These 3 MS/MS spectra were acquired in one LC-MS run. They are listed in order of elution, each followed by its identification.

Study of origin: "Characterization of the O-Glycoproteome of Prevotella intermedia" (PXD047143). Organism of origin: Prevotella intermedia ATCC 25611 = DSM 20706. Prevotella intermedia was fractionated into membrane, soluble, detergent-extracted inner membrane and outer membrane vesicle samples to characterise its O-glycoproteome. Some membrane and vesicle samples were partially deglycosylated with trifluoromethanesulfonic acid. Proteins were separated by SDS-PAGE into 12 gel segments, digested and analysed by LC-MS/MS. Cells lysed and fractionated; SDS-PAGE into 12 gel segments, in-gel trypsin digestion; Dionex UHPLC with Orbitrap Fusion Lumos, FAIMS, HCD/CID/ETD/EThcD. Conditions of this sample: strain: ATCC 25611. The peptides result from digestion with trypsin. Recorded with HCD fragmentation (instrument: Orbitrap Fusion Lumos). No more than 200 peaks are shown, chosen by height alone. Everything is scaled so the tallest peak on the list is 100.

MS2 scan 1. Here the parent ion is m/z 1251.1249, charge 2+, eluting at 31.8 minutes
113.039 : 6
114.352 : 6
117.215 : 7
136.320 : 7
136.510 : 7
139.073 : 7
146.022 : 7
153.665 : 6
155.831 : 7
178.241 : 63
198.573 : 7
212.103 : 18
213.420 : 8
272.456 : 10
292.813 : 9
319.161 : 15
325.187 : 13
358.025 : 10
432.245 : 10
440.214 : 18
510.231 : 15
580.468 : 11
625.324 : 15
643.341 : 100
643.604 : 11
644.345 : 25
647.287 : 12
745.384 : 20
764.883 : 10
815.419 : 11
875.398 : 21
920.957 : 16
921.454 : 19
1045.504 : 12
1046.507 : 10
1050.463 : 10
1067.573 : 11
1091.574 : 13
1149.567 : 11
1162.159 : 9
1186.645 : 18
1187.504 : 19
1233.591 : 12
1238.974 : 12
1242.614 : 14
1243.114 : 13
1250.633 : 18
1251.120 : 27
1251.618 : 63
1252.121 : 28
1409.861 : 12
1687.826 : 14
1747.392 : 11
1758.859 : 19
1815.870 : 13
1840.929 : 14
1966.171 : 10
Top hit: DKEHHEVGIHVEYLATPNIDGK
Conf.: 90%
Fragment assignments: 319.161: y3, 432.245: y4, 643.341: y6, 815.419: y8, 1091.574: y10, 510.231: b4, 647.287: b5, 875.398: b7, 1045.504: b9, 1149.567: b20++, 625.324: y6-H2O, 920.957: b16-H2O++, 921.454: b16-NH3++, 1242.614: parent-NH3++, 1251.120: parent++, 212.103: internal PN, 325.187: internal PNI, 440.214: internal PNID, 644.345: y6 M+1, 1046.507: b9 M+1, 1243.114: parent-NH3++ M+1, 1251.618: parent++ M+1, 1252.121: parent++ M+2

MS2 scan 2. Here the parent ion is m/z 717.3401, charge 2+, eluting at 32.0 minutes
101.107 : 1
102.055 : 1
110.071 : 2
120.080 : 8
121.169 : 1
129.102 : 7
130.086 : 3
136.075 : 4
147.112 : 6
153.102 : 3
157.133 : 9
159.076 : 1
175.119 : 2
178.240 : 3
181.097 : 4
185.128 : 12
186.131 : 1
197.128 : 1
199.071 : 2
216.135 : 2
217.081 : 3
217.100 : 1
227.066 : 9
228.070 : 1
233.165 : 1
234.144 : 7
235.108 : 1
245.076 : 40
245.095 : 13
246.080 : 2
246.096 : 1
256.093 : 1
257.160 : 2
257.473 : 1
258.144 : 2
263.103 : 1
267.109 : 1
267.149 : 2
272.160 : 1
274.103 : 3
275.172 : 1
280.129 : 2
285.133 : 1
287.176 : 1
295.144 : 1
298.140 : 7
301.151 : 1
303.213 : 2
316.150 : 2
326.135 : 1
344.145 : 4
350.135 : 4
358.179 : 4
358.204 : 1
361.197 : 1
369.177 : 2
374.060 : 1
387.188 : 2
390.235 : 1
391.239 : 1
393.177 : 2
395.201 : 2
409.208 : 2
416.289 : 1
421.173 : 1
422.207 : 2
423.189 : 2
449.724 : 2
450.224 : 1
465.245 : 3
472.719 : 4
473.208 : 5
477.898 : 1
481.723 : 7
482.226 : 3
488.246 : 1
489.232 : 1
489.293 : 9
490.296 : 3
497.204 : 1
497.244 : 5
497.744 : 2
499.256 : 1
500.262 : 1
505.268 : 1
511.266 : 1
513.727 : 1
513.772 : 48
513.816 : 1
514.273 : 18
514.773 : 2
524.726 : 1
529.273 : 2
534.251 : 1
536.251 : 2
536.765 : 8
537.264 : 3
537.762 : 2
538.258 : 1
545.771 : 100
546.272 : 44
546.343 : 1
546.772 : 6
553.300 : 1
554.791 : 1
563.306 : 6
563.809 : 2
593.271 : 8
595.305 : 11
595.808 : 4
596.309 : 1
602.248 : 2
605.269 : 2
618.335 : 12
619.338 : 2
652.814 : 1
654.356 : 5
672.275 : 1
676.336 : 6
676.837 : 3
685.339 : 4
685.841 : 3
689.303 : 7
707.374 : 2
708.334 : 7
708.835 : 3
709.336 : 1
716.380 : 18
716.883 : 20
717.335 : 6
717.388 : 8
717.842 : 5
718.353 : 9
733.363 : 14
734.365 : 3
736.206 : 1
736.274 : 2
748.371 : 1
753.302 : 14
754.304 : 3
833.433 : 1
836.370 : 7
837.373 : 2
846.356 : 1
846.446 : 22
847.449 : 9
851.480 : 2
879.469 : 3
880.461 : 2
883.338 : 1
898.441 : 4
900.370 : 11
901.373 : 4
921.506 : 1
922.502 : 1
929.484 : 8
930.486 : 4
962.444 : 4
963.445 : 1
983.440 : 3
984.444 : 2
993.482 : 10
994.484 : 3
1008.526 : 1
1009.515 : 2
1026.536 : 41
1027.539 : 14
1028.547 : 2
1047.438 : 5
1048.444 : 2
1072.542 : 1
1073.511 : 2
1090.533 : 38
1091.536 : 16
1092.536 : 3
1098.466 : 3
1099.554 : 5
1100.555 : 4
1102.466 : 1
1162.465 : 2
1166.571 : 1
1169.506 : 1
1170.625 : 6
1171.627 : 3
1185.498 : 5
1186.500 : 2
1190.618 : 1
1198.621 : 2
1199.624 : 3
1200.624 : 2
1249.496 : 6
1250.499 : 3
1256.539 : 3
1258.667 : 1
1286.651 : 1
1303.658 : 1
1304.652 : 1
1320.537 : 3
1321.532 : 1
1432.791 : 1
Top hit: EDVPM(ox)LDEWRK
Conf.: 99%
Fragment assignments: 147.112: y1, 303.213: y2, 489.293: y3, 618.335: y4, 733.363: y5, 846.446: y6, 993.482: y7, 497.244: y7++, 1090.533: y8, 545.771: y8++, 595.305: y9++, 652.814: y10++, 245.076: b2, 344.145: b3, 129.102: y1-H2O, 130.086: y1-NH3, 358.179: y5-H2O++, 929.484: y7-CH4SO, 465.245: y7-CH4SO++, 1026.536: y8-CH4SO, 1073.511: y8-NH3, 513.772: y8-CH4SO++, 536.765: y8-H2O++, 563.306: y9-CH4SO++, 227.066: b2-H2O, 326.135: b3-H2O, 423.189: b4-H2O, 102.055: a1, 217.081: a2, 316.150: a3, 685.339: parent-CH4SO++, 708.334: parent-H2O++, 717.335: parent++, 197.128: internal VP, 217.100: internal PM(ox)-CO, 245.095: internal PM(ox), 473.208: internal PM(ox)LD, 602.248: internal PM(ox)LDE, 101.107: Imm-K, 228.070: b2-H2O M+1, 246.080: b2 M+1, 246.096: internal PM(ox) M+1, 490.296: y3 M+1, 497.744: y7++ M+1, 514.273: y8-CH4SO++ M+1, 514.773: y8-CH4SO++ M+2, 537.264: y8-H2O++ M+1, 537.762: y8-H2O++ M+2, 546.272: y8++ M+1, 546.772: y8++ M+2, 563.809: y9-CH4SO++ M+1, 595.808: y9++ M+1, 596.309: y9++ M+2, 619.338: y4 M+1, 685.841: parent-CH4SO++ M+1, 708.835: parent-H2O++ M+1, 709.336: parent-H2O++ M+2, 717.842: parent++ M+1, 734.365: y5 M+1, 847.449: y6 M+1, 930.486: y7-CH4SO M+1, 994.484: y7 M+1, 1027.539: y8-CH4SO M+1, 1028.547: y8-CH4SO M+2, 1091.536: y8 M+1, 1092.536: y8 M+2

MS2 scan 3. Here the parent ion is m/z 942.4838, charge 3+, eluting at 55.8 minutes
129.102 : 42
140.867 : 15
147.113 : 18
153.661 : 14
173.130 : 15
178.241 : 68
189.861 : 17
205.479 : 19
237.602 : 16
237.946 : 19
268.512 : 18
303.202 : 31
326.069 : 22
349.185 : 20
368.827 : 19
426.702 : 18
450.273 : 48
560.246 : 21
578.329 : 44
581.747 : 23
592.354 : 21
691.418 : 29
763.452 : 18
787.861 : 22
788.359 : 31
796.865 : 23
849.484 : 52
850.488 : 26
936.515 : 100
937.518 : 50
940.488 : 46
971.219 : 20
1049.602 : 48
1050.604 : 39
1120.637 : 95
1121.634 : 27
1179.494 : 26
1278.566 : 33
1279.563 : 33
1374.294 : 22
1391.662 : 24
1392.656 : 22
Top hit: VKGDQMGMC(cam)ATVINSLALSSALGAFGVK
Conf.: 90%
Fragment assignments: 147.113: y1, 303.202: y3, 450.273: y4, 578.329: y6, 691.418: y7, 849.484: y9, 936.515: y10, 1049.602: y11, 1120.637: y12, 1179.494: b11, 1278.566: b12, 1391.662: b13, 796.865: b15++, 129.102: y1-H2O, 581.747: b11-NH3++, 787.861: b15-H2O++, 788.359: b15-NH3++, 850.488: y9 M+1, 937.518: y10 M+1, 1050.604: y11 M+1, 1121.634: y12 M+1, 1279.563: b12 M+1, 1392.656: b13 M+1